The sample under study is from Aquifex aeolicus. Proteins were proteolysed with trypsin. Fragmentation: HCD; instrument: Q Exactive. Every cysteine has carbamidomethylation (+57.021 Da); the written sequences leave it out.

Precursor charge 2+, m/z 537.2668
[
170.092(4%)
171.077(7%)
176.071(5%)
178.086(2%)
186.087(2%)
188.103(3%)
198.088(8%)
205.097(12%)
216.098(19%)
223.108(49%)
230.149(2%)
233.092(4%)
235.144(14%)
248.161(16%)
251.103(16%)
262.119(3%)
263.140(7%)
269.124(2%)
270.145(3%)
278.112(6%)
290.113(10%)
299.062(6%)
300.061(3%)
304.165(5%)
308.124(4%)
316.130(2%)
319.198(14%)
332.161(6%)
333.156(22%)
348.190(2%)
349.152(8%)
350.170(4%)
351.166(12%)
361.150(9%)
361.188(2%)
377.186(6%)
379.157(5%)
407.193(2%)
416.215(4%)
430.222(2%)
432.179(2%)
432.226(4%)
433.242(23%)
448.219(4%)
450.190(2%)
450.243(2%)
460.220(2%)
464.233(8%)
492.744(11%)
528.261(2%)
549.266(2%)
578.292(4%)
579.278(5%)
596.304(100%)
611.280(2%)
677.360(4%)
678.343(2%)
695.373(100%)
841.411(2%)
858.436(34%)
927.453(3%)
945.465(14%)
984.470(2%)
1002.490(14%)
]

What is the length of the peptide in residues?
10 residues.

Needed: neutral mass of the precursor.
A neutral mass of 1072.519 Da follows from (m/z − 1.00728) × 2.

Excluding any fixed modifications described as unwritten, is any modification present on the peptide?
No, nothing to report.

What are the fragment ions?
int. NA (186.09), a3+ (188.10), b3-H2O+ (198.09), b3+ (216.10), int. SY-CO (223.11), y2-H2O+ (230.15), int. SY-H2O (233.09), int. YV-CO (235.14), y2+ (248.16), int. SY (251.10), int. YV (263.14), int. YN (278.11), int. GSY-H2O (290.11), int. GSY (308.12), y3+ (319.20), int. SYV-H2O (332.16), y6++ (348.19), int. YNA (349.15), int. SYV (350.17), b4-H2O+ (361.15), int. GSYV (407.19), y4-NH3+ (416.22), y4+ (433.24), int. VYNA (448.22), b5-H2O+ (460.22), y8-H2O++ (464.23), y9-H2O++ (492.74), parent-H2O++ (528.26), y5-H2O+ (578.29), y5-NH3+ (579.28), y5+ (596.30), y6-H2O+ (677.36), y6-NH3+ (678.34), y6+ (695.37), y7-NH3+ (841.41), y7+ (858.44), y8-H2O+ (927.45), y8+ (945.47), y9-H2O+ (984.47), y9+ (1002.49)

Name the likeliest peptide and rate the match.
AGSYVYNATK
Match confidence: near certain, 99%